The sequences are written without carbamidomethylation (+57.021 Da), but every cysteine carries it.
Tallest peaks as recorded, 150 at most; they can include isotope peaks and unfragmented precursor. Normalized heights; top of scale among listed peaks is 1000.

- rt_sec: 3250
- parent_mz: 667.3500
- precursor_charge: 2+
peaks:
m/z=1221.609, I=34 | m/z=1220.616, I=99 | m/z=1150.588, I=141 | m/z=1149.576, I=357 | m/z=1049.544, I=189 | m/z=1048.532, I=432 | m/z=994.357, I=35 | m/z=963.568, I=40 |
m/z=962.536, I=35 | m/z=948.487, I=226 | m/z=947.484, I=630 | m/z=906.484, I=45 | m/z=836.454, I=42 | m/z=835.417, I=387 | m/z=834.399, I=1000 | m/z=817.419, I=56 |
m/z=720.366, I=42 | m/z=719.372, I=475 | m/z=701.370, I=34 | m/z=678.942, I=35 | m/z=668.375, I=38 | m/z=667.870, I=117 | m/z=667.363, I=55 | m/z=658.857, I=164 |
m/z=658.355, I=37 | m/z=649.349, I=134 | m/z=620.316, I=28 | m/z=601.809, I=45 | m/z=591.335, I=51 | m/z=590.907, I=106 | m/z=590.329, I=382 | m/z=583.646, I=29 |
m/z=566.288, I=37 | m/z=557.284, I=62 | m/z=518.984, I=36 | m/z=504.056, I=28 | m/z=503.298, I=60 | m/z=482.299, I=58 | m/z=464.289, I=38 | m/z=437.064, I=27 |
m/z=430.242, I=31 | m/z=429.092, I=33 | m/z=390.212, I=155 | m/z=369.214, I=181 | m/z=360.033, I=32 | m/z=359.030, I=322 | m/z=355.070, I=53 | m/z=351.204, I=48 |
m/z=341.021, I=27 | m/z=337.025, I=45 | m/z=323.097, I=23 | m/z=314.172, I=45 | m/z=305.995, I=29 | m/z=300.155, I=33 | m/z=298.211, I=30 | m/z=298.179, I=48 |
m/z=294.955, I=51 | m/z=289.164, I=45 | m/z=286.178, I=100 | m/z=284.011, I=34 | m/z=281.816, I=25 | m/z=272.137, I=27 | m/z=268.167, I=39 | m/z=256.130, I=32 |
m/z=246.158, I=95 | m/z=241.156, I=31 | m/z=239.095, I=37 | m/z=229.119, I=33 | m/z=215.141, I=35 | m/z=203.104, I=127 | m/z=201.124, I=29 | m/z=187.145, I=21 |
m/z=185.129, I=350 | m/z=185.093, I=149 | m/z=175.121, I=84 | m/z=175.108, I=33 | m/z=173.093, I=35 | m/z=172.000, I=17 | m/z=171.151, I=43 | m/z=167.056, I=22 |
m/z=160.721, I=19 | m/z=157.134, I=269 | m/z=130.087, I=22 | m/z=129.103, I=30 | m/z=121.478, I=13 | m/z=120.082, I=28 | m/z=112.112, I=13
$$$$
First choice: LATTLDESLTNR
P(correct): 90%
PTMs: none | Error: -2.3 ppm | Share of listed intensity explained: 67% | Bond coverage: 11 of 11 | Protein's organism: Homo sapiens | Order not shown by the fragments: none
Fragment matches: 834.399 (y7); 947.484 (y8); 719.372 (y6); 1048.532 (y9); 590.329 (y5); 1149.576 (y10); 185.129 (b2); 157.134 (a2); 948.487 (y8 iso1); 1049.544 (y9 iso1); 369.214 (b4-H2O); 390.212 (y3); 185.093 (int TT-H2O); 1150.588 (y10 iso1); 203.104 (int TT); 286.178 (b3); 1220.616 (y11); 175.121 (y1); 503.298 (y4); 482.299 (b5-H2O); 591.335 (y5 iso1); 289.164 (y2); 601.809 (y11-H2O 2+); 268.167 (b3-H2O); 658.355 (prec-H2O 2+); 566.288 (y10-H2O 2+); 215.141 (int TL); 173.093 (int AT); 1221.609 (y11 iso1); 175.108 (int TT-CO); 229.119 (int LD); 201.124 (int SL); 272.137 (y2-NH3); 187.145 (int TL-CO)

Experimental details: This one is from Homo sapiens. Fragmentation was done with HCD.